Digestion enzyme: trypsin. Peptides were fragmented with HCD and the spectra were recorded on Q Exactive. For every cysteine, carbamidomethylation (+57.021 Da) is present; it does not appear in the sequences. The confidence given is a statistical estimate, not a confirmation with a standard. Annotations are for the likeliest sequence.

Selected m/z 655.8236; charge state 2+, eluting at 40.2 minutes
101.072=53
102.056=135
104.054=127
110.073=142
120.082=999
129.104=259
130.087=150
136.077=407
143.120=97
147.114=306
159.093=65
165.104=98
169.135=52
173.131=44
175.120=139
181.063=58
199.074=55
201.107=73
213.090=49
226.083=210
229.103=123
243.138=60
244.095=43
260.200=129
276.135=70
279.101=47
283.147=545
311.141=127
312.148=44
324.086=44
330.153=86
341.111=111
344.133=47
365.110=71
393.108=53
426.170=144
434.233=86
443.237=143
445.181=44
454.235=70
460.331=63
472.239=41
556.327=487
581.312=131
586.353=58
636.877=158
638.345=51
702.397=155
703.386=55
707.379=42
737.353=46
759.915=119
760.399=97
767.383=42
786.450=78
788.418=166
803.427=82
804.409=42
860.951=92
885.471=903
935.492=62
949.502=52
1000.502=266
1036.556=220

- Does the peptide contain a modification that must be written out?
  No.

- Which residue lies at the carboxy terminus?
  Residue: arginine (R).

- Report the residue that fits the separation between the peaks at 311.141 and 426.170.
  Delta = 115.029; match: aspartate (D) (residue mass 115.027).

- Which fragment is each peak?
  120.082 F immonium
885.471 y8
283.147 a2
556.327 y5
136.077 Y immonium
1000.502 y9
788.418 y7
426.170 b3
443.237 y8^2+
175.120 y1
311.141 b2
104.054 M immonium
229.103 internal PM
330.153 internal PMT
434.233 y8-18^2+
201.107 internal PM-28
213.090 internal DP
344.133 internal DPM
279.101 internal YD
445.181 internal DPMT

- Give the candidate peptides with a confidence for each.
  FYDPMTPVNAR 0.99

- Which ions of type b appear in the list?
  b2 and b3.